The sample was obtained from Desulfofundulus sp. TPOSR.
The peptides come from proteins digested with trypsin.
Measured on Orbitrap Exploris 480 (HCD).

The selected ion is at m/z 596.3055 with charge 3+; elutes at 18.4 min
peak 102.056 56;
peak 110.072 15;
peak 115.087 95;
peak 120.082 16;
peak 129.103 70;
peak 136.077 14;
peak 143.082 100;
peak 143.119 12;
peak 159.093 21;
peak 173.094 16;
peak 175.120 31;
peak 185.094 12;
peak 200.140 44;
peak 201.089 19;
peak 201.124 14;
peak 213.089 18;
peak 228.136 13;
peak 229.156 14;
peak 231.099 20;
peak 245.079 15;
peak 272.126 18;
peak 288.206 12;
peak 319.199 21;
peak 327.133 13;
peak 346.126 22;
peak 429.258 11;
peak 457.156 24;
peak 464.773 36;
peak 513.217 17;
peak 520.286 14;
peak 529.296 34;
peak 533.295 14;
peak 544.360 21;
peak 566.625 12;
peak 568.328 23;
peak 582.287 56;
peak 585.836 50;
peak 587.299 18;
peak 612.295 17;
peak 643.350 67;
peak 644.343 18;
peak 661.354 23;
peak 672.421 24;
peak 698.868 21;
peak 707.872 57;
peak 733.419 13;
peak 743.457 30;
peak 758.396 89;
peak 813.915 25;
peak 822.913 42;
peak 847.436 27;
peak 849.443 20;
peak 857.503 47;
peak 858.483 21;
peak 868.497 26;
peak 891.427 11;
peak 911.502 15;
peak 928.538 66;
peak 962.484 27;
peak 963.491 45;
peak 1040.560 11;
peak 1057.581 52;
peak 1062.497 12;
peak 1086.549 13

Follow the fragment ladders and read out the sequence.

A neutral mass of 1785.895 Da follows from the precursor at m/z 596.3055 with charge 3+.

y series, read from the C-terminus, starting from water plus a proton (19.018):
y1 175.120: +156.102 = R
y2 288.206: +113.086 = L/I
y4 544.360: +256.154 = tentatively K + Q, order unknown
y5 672.421: +128.061 = Q
y6 743.457: +71.036 = A
y7 857.503: +114.046 = N
y8 928.538: +71.035 = A
y9 1057.581: +129.043 = E
From the last y ion to the whole peptide (MH+): 729.32 = a gap (residues unknown)

b ions: N-terminus first, starting mass one proton (1.007):
b2 143.082: +142.075 = possibly A + A
b3 272.126: +129.044 = E

From b 272.126, y 1057.581 and the neutral mass: 458.20 = a gap (residues unknown)

Reading, N- to C-terminus: (142.075 Da)E(458.20 Da)EANAQ(256.154 Da)LR (unresolved stretches are given as masses). Each L may be isoleucine.

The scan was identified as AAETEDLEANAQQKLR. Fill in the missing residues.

142.075: AA, 142.074 by calculation
458.20: TEDL, 458.201 by calculation
256.154: QK, 256.154 by calculation
Calculated mass 1785.886 Da; observed 1785.895 Da.

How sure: secure, 99%
Fragment ions: 175.120 is y1 +R, 288.206 is y2 +L, 544.360 is y4 +QK, 672.421 is y5 +Q, 743.457 is y6 +A, 857.503 is y7 +N, 429.258 is y7++, 928.538 is y8 +A, 464.773 is y8++, 1057.581 is y9 +E, 529.296 is y9++, 585.836 is y10++ +L, 643.350 is y11++ +D, 707.872 is y12++ +E, 758.396 is y13++ +T, 822.913 is y14++ +E, 143.082 is b2 +AA, 272.126 is b3 +E, 200.140 is y3-NH3++, 1040.560 is y9-NH3, 520.286 is y9-H2O++, 698.868 is y12-H2O++, 813.915 is y14-H2O++, 115.087 is a2, 173.094 is internal-AE-CO, 201.089 is internal-AE, 213.089 is internal-ET-H2O, 231.099 is internal-ET, 245.079 is internal-ED, 346.126 is internal-TED, 102.056 is imm. E